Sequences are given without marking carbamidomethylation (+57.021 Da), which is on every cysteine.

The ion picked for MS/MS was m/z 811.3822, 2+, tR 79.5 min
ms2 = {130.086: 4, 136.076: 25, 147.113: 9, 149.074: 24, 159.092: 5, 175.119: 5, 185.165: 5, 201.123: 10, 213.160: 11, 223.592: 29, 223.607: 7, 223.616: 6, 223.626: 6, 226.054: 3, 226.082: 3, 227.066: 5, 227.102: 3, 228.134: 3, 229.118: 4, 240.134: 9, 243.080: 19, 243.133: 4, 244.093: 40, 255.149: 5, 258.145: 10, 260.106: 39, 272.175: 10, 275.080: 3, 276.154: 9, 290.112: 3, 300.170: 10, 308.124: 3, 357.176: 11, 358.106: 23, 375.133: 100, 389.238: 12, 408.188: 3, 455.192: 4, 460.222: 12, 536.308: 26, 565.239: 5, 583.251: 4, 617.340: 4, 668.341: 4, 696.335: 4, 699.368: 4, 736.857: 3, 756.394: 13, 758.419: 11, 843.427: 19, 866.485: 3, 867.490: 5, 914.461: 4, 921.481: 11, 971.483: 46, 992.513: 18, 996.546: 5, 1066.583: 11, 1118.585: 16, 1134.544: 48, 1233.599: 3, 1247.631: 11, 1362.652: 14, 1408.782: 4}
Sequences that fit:
#1 MQDIYGASGYFLEK	confident, 99%
Elemental formula: C74H108N16O23S | Monoisotopic mass: 1620.7494 Da | Intensity explained: 65% | Bonds covered: 12 of 13 | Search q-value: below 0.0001 | From protein: Xaa-Pro aminopeptidase (KK1_013029, A0A151TI69) | Species: Cajanus cajan | Measured neutral mass: 1620.750 Da | Residues whose order the peaks leave open: M1-Q2
Identified fragments: y1-NH3+ (130.086), immonium Y (136.076), y1+ (147.113), int. DI-CO (201.123), int. DI (229.118), b2-NH3+ (243.080), int. LE (243.133), int. QD (244.093), y2-H2O+ (258.145), b2+ (260.106), y2+ (276.154), int. SGY-H2O (290.112), int. SGY (308.124), int. QDI (357.176), b3-NH3+ (358.106), b3+ (375.133), y3+ (389.238), int. SGYF (455.192), y4+ (536.308), y5+ (699.368), y13-H2O++ (736.857), y6+ (756.394), y7+ (843.427), y8+ (914.461), y9+ (971.483), y10+ (1134.544), y11+ (1247.631), y12+ (1362.652)

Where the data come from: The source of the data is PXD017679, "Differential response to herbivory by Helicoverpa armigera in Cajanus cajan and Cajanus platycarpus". The sample originates from Cajanus cajan. Proteins were digested with trypsin. Source instrument: Q Exactive HF.